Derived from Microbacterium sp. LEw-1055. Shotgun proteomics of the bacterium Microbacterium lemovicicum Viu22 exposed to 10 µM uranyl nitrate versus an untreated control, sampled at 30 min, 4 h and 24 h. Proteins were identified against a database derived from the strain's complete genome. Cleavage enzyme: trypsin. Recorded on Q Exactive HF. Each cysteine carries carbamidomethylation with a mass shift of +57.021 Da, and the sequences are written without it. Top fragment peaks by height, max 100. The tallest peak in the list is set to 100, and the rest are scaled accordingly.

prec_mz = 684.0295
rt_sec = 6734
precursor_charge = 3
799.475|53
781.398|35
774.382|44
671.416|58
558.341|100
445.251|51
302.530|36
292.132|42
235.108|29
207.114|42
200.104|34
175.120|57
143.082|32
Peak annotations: 175.120 (y1 +R) | 445.251 (y4 +AAQ) | 558.341 (y5 +L) | 671.416 (y6 +L) | 799.475 (y7 +Q) | 781.398 (b8) | 143.082 (int AA) | 200.104 (int AQ)
Suggested sequence: MPLVGPDAAADAAAQLLAAQR, fairly confident
Modified residues: none
Bond coverage: 6 of 20
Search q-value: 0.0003
Observed mass: 2049.067 Da